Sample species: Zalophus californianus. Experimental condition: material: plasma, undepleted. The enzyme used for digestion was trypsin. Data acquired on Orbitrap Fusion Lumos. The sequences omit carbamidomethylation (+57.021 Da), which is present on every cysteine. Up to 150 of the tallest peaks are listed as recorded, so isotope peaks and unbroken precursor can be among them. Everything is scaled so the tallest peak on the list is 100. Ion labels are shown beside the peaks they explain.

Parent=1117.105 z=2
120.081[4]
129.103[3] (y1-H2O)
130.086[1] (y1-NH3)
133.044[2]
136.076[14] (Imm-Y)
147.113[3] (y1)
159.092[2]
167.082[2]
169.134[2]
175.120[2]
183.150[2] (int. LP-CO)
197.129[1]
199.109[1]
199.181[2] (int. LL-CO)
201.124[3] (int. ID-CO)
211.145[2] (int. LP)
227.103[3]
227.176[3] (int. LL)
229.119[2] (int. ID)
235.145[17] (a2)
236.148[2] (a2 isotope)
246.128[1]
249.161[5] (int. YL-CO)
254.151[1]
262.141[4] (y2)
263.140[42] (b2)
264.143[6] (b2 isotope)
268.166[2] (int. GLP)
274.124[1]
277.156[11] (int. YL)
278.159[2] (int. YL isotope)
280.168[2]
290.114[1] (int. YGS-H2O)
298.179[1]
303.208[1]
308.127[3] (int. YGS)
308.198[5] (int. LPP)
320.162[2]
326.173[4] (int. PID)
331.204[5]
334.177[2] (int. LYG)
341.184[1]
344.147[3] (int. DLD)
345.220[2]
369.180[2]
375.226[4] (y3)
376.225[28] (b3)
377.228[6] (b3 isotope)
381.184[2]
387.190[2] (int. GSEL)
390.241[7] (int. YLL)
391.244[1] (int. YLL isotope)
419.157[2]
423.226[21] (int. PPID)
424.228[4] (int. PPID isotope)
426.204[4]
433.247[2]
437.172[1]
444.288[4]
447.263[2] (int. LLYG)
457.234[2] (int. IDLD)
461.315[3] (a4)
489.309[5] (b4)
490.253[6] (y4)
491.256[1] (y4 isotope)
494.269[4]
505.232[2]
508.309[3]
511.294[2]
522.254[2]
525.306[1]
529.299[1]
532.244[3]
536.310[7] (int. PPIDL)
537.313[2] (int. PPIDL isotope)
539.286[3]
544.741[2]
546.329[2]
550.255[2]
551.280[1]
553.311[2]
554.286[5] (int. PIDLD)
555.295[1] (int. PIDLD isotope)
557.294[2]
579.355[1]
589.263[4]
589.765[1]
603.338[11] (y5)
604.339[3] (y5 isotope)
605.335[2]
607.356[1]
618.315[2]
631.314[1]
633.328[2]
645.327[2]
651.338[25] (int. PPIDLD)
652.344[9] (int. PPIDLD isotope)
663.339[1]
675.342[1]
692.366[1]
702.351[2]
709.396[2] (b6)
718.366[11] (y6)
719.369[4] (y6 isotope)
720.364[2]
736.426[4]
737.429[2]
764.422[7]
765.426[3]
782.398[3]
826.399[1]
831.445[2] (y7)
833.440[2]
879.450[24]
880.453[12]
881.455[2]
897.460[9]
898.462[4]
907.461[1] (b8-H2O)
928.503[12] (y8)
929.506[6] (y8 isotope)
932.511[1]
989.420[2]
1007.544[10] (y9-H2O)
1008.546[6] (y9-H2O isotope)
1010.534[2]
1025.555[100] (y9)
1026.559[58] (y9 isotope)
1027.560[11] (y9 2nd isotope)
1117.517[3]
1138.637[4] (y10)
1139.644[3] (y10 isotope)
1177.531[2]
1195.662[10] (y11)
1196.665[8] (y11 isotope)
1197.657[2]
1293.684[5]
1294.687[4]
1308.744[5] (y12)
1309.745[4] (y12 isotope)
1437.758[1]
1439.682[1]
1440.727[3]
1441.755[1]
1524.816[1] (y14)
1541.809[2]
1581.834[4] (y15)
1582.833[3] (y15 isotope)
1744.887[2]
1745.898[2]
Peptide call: VYLLYGSELGLPPIDLDLDK
Match probability: 0.99
Runners-up: none
Mods: none
Theoretical neutral mass: 2232.1930 Da
Intensity explained: 73%
Bond coverage: 17 of 19
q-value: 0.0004
Protein match: Phosphatidylinositol-glycan-specific phospholipase D (GPLD1, A0A6J2DMD4)
Residues: 419-438
Precursor neutral mass: 2232.195 Da